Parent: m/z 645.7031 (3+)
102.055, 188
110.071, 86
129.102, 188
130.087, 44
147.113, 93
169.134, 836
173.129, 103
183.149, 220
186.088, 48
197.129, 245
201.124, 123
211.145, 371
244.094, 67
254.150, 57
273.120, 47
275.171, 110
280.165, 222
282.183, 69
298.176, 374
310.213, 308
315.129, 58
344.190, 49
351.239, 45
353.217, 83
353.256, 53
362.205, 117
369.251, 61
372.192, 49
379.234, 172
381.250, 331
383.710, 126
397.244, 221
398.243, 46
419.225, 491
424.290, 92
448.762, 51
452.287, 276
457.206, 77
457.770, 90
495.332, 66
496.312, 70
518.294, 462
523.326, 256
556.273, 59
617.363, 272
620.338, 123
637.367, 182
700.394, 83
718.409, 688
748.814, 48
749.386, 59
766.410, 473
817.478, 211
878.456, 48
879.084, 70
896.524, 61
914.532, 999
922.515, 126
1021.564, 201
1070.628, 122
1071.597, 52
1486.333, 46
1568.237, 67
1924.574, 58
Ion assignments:
- y1 +K, 147.11
- y3 +GA, 275.17
- y4 +S, 362.21
- y5 +G, 419.23
- y6 +V, 518.29
- y7 +V, 617.36
- y8 +T, 718.41
- y9 +V, 817.48
- y10 +P, 914.53
- y10²⁺, 457.77
- y12 +GV, 1070.63
- b2 +PL, 211.15
- b3 +V, 310.21
- b4 +A, 381.25
- b5 +A, 452.29
- b6 +A, 523.33
- b7 +N, 637.37
- b8 +E, 766.41
- b11 +VGV, 1021.56
- y1-H2O, 129.10
- y1-NH3, 130.09
- y2-NH3, 201.12
- y4-H2O, 344.19
- y8-H2O, 700.39
- y10-H2O, 896.52
- y10-H2O²⁺, 448.76
- b7-NH3, 620.34
- b8-NH3, 749.39
- a2, 183.15
- a4, 353.26
- a5, 424.29
- a6, 495.33
- internal-VP-CO, 169.13
- internal-AN, 186.09
- internal-VP, 197.13
- internal-NE, 244.09
- internal-GVP, 254.15
- internal-GSGA, 273.12
- internal-PVT-H2O, 280.17
- internal-PVT, 298.18
- internal-ANE, 315.13
- internal-VGVP, 353.22
- internal-VPVT, 397.24
- internal-PVTVV, 496.31
- Imm-E, 102.06
Sequence: PLVAAANEVGVPVTVVGSGAK (high)
Mods: none | Precursor error: +2.0 ppm | Intensity explained: 87% | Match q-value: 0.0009 | Neutral mass: 1934.087 Da | Cleavage: one end was not made by the enzyme

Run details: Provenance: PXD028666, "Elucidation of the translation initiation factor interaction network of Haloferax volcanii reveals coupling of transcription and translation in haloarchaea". Organism: Haloferax volcanii. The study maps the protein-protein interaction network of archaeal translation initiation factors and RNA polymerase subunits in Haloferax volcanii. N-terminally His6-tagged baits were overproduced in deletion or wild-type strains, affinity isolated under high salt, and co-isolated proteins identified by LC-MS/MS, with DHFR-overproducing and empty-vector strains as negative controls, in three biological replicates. Conditions of this sample: material: cytoplasmic extract, nickel affinity eluate; extract: His6-tag co-affinity isolation, tryptic digest. The proteins underwent trypsin digestion. Tandem mass spectra were obtained on LTQ Orbitrap Velos by means of HCD fragmentation.